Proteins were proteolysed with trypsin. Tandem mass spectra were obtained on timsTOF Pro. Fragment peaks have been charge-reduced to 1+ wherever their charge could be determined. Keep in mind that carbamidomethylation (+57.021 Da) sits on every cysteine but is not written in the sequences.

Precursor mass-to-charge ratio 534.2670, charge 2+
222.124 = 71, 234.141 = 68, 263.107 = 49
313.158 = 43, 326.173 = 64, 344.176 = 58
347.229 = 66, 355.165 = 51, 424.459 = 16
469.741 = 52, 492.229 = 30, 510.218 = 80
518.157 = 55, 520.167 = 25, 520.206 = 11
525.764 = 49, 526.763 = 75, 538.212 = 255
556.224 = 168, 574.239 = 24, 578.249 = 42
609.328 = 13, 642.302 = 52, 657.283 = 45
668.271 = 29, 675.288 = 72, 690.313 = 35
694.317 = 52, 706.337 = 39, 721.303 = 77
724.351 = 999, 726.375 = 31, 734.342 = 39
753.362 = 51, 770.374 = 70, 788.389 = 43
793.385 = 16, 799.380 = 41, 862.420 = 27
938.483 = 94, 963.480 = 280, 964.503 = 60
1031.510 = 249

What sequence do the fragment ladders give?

The neutral mass calculated from the precursor m/z 534.2670 and charge 2+ is 1066.519 Da.

y series (read from the C-terminus; start 19.018, water plus a proton):
y2 234.141: +215.123 = a gap that fits K + S (order open)
y3 347.229: +113.088 = L/I
y5 609.328: +262.099 = a gap that fits D + F, or M + M (order open)
y6 724.351: +115.023 = D
y? 938.483: +214.132 = a gap that fits L/I + T (order open)
Subtracting the last y ion from MH+: 129.04 = E

Start at 1.007 (a proton) and follow the b series from the N-terminus:
b? 344.176: +343.169 = a gap, not read here
b? 574.239: +230.063 = possibly D + D
b? 721.303: +147.064 = F
Taking water and the last b ion from MH+ leaves 328.21 = a gap, not read here

Joining the ladders at b 574.239 and y 609.328: 115.03 = D

These singly charged ions give only part of the sequence: E<gap 214.132>DDFL<gap 215.123>. Any L could be I.

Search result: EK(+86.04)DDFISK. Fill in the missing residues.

K(+86.04) weighs 214.132, for the gap of 214.132.
SK weighs 215.127, for the gap of 215.123.
The peptide's calculated mass is 1066.518 Da.

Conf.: 0.90
Ions assigned: 234.141 [y(2)], 326.173 [b(2)-H2O], 344.176 [b(2)], 347.229 [y(3)], 469.741 [y(7)²⁺], 556.224 [b(4)-H2O], 574.239 [b(4)], 609.328 [y(5)], 706.337 [y(6)-H2O], 721.303 [b(5)], 724.351 [y(6)], 938.483 [y(7)]